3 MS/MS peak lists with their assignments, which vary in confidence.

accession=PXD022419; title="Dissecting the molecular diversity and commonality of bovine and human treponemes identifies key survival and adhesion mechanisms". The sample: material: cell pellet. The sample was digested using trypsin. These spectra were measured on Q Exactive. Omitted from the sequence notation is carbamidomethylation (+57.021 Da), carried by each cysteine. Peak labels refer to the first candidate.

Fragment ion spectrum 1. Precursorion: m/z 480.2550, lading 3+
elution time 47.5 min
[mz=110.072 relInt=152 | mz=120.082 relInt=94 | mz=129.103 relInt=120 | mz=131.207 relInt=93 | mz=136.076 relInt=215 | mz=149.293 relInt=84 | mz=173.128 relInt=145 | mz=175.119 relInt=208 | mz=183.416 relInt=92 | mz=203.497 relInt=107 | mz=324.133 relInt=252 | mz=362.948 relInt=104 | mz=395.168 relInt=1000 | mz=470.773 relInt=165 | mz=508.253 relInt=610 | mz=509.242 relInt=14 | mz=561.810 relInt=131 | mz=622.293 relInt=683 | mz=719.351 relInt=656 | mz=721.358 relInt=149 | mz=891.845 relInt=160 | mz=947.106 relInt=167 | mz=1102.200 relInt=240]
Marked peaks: immonium H = 110.072, immonium F = 120.082, y1 = 175.119, b3 = 324.133, b4 = 395.168, b5 = 508.253, y6 = 622.293, y7 = 719.351
Match: DAHAIIVPGGFGER - 90%
Share of listed intensity explained: 65%
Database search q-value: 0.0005
Source protein: CTP synthase (pyrG, A0AA87NRH1)

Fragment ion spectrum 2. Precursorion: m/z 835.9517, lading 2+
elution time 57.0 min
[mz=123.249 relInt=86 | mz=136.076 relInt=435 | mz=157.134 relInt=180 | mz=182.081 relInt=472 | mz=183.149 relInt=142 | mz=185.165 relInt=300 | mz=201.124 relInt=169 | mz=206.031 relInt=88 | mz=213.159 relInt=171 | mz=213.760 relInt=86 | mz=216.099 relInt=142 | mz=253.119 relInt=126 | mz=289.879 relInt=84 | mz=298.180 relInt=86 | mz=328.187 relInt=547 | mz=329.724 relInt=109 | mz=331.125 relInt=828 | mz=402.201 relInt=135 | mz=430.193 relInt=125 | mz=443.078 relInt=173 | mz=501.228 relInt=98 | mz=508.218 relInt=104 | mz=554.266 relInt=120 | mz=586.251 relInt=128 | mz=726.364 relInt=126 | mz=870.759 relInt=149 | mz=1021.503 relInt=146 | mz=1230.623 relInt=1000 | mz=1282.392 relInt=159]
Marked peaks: a2 = 185.165, b2 = 213.159, b3 = 328.187, y11 = 1230.623
Match: IVDIPISNCINSGLR - 60%

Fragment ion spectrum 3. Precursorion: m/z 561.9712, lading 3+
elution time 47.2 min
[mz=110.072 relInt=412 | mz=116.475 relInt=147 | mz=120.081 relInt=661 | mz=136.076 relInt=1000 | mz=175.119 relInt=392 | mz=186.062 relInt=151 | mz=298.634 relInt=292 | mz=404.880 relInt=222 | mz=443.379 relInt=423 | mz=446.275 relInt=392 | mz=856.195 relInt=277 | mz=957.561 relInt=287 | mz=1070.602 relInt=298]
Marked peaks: immonium H = 110.072, immonium F = 120.081, y1 = 175.119, b6-H2O++ = 298.634, y4 = 446.275, y9 = 957.561
Match: QSGGFHILVNNAGITR - 60%